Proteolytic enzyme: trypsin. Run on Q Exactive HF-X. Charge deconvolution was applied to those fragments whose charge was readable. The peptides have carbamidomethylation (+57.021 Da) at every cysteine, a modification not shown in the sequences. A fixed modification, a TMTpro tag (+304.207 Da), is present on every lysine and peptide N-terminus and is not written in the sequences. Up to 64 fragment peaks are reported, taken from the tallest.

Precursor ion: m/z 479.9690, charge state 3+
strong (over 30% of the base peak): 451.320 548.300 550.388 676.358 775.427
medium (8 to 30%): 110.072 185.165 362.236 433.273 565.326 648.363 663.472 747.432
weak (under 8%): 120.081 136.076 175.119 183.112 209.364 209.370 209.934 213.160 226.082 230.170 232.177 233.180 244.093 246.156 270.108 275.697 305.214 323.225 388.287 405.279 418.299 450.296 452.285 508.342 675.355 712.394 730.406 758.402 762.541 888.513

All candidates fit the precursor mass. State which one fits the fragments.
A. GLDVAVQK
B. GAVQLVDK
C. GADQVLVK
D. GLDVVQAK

Option C: GADQVLVK.

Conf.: 99%
Fragment annotation:
185.165 int. VL-28
213.160 int. VL
244.093 int. DQ
275.697 y2^2
305.214 whole tag
362.236 b1
405.279 a2
433.273 b2
451.320 y1
548.300 b3
550.388 y2
648.363 a4
663.472 y3
676.358 b4
747.432 a5
758.402 b5-17
762.541 y4
775.427 b5
888.513 b6